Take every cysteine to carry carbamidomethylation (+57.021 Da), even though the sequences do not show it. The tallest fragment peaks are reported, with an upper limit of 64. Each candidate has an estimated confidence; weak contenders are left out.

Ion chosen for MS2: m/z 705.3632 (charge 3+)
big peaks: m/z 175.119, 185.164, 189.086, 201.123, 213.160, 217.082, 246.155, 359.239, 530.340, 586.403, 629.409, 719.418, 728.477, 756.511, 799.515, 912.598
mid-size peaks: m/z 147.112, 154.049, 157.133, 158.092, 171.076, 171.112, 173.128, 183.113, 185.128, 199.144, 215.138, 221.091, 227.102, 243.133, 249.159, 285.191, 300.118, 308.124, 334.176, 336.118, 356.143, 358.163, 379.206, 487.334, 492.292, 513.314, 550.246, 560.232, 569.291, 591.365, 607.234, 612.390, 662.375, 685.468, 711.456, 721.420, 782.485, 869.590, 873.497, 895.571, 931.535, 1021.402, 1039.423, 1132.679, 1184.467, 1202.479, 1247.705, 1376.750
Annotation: 175.119 y1, 246.155 y2, 359.239 y3, 530.340 y4, 629.409 y5, 728.477 y6, 799.515 y7, 912.598 y8, 1132.679 y10, 1247.705 y11, 1376.750 y12, 217.082 b2, 1039.423 b10, 1202.479 b11, 158.092 y1-NH3, 513.314 y4-NH3, 711.456 y6-NH3, 782.485 y7-NH3, 895.571 y8-NH3, 300.118 b3-H2O, 607.234 b6-H2O, 1021.402 b10-H2O, 1184.467 b11-H2O, 189.086 a2, 157.133 internal LA-CO, 171.112 internal AV, 185.128 internal LA, 199.144 internal VV, 215.138 internal LE-CO, 221.091 internal GY, 243.133 internal LE, 285.191 internal K[Carbamyl]L, 308.124 internal SGY, 334.176 internal GYL, 336.118 internal DGY, 358.163 internal LED
Peptide call: SETSGYLEDGYLAVVK[Carbamyl]LAR
Posterior probability: 90%
Molecular formula: C93H148N24O32; Matched intensity: 60%; Protein: Annexin (DPMN_098065, A0A9D4R6A9); Location: 236-254; Neutral mass: 2113.068 Da; Order not shown by the fragments: S1-E2, T3-L7

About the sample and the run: Taxon: Dreissena polymorpha. Proteogenomic study of zebra mussel hemolymph combining RNA-seq-derived protein databases with shotgun proteomics to discover immune proteins in hemocytes and plasma. Four hemolymph-derived protein samples were analysed. Enzymatic digestion was performed using trypsin. The spectra were recorded on Q Exactive.